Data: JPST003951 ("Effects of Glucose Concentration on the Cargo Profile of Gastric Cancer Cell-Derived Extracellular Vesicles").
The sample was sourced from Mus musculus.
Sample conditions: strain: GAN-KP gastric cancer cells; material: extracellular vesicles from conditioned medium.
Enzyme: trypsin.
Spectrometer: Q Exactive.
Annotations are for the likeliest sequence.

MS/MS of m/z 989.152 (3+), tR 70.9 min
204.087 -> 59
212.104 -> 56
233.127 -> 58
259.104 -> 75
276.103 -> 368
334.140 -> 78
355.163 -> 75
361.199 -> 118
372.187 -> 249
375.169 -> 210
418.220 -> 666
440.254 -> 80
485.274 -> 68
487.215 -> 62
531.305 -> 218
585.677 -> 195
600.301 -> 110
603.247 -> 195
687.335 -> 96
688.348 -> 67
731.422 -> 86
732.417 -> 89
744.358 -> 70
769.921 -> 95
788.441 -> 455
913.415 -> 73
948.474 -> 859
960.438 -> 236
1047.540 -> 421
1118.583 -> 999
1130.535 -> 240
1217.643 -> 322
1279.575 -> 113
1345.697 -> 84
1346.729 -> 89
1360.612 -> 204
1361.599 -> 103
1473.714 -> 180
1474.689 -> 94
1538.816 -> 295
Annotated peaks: SGN internal 259.104, M[+15.9949]Q internal 276.103, FDA internal 334.140, b4-NH3 355.163, y2 361.199, b4 372.187, M[+15.9949]QV internal 375.169, y3 418.220, b5 485.274, y4 531.305, b6 600.301, PEGGFD internal 603.247, b7 687.335, y6 731.422, y7 788.441, b9 913.415, y8 948.474, y9 1047.540, y10 1118.583, y11 1217.643, y12 1345.697, b14 1360.612, b15 1473.714
Best match: ISGNLDSPEGGFDAIM[+15.9949]QVAVC[+57.0215]GSLIGWR
Assignment confidence: very high
Modified residues: oxidation on M16 and carbamidomethylation on C21; Calculated mass: 2964.4110 Da; Share of listed intensity explained: 76%; Protein: Integrin beta-1 (Itgb1, P09055); Position in protein: 241-268; Precursor neutral mass: 2964.434 Da